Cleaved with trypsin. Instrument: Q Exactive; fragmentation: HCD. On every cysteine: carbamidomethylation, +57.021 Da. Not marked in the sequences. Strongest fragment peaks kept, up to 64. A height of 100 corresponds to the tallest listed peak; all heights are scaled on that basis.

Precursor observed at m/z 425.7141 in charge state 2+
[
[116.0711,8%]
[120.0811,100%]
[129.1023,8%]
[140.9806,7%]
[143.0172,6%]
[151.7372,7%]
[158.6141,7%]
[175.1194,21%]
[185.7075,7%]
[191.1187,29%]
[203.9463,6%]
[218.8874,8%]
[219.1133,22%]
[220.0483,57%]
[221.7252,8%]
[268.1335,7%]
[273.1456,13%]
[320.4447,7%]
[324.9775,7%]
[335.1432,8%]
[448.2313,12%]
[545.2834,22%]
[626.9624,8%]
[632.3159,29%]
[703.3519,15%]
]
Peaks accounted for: 175.1194 (y1 +R), 448.2313 (y3 +WS), 545.2834 (y4 +P), 273.1456 (y4²⁺), 632.3159 (y5 +S), 703.3519 (y6 +A), 219.1133 (b2 +FA), 191.1187 (a2), 120.0811 (imm. F)
Candidate sequences:
1. FASPWSR (confidence 0.99)
Calculated monoisotopic mass: 849.4133 Da
Cleavages seen: 5 of 6
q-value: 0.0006
Observed mass: 849.414 Da
Order not shown by the fragments: W5-S6